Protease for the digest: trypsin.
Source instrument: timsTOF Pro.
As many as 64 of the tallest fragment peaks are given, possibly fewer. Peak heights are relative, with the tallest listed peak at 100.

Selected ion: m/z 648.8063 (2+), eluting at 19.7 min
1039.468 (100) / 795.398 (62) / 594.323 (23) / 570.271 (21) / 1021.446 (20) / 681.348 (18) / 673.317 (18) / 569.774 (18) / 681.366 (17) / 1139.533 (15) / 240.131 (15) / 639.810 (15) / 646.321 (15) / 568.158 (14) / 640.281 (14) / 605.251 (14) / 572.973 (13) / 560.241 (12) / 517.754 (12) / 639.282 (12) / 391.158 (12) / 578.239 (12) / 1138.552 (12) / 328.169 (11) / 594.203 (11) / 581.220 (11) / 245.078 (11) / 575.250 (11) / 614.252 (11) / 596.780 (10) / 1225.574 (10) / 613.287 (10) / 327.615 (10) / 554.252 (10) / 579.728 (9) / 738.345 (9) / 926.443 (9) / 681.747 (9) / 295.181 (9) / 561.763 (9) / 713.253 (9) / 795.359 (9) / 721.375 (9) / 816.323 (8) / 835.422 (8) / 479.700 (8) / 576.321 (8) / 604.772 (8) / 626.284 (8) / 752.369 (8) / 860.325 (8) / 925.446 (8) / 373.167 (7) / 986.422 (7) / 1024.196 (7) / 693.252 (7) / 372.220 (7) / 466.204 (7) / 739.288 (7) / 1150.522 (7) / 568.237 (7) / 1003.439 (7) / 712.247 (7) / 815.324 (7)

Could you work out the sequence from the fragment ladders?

The neutral mass calculated from the precursor m/z 648.8063 and charge 2+ is 1295.598 Da.

y series, C-terminal residue first, counted from water plus a proton (19.018):
y? 594.323: +575.305 = unidentified residues
y? 681.348: +87.025 = S
y? 795.398: +114.050 = N
y? 1039.468: +244.070 = maybe D + E, or M(+15.99) + P; order not shown
y? 1138.552: +99.084 = V
y? 1225.574: +87.022 = S
Mass difference, last y ion to MH+: 71.03 = A

Series: b; read from: N-terminus; start: a proton (1.007):
b? 373.167: +372.160 = tentatively W + W
b? 1003.439: +630.272 = unidentified residues
b? 1150.522: +147.083 = F
Remaining mass between the last b ion and MH+ - H2O: 128.07 = K

From b 373.167, y 1039.468 and the neutral mass: 115.02 = tentatively D
From b 373.167, y 795.398 and the neutral mass: 129.05 = E
From b 1003.439, y 594.323 and the neutral mass: 300.15 = unidentified residues

The steps fix ASV{115.02}ENS{300.15}FK, where a mass stands for residues that they leave open.

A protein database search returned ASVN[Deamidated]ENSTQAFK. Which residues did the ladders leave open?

The gap of 115.02 is N[Deamidated], calculated 115.027.
The gap of 300.15 is TQA, calculated 300.143.
Total: 1295.599 Da calculated, 1295.598 Da from the precursor.

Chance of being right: 98%
Explained peaks:
m/z 240.13: b3-H2O
m/z 245.08: int N[Deamidated]E
m/z 373.17: b4
m/z 569.77: y10^2
m/z 570.27: y10^2+i
m/z 576.32: y5-H2O
m/z 594.32: y5
m/z 604.77: y11-NH3^2
m/z 613.29: y11^2
m/z 639.81: precursor-H2O^2
m/z 640.28: precursor-NH3^2
m/z 681.35: y6
m/z 795.40: y7
m/z 986.42: b10-NH3
m/z 1003.44: b10
m/z 1021.45: y9-H2O
m/z 1039.47: y9
m/z 1138.55: y10
m/z 1150.52: b11
m/z 1225.57: y11